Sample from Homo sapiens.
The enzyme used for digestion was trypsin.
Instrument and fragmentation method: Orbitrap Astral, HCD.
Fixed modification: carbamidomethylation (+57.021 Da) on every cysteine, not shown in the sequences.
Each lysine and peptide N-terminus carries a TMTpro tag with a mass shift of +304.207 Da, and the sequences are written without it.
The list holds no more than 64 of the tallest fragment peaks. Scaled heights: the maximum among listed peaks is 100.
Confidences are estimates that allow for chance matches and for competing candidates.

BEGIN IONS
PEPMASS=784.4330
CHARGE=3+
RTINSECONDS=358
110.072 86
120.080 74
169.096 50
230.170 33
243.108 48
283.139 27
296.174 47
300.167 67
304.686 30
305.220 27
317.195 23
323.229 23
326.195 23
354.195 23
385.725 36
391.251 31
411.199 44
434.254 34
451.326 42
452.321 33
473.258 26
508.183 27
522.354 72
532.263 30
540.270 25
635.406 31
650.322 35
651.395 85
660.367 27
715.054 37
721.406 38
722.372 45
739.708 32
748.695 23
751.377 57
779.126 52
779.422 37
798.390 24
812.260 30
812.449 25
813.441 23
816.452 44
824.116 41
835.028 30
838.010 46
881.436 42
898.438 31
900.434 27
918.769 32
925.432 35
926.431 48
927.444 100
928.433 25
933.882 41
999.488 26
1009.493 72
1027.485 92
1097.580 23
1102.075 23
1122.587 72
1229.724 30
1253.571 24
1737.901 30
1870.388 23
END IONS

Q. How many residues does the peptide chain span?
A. 15 residues long.

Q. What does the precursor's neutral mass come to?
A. 2350.277 Da; that is (m/z − 1.00728) times 3.

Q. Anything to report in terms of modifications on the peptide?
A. No, none.

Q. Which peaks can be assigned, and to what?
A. imm. H = 110.072, y3 = 651.395, b6 = 1009.493, b7 = 1122.587, y2 = 522.354, y1 = 451.326, b5 = 881.436, b4 = 721.406, y4-H2O++ = 385.725, b1 = 434.254, y8 = 1229.724, y3-H2O++ = 317.195

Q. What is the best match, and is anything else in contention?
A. ELSSCQLLISQHEAK (confident)

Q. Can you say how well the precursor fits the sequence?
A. Against the calculated m/z of 784.4343, the error is -1.7 ppm.

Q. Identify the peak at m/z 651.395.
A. m/z 651.395 is assigned as y3, that is, the last 3 residues (EAK), charge 1+.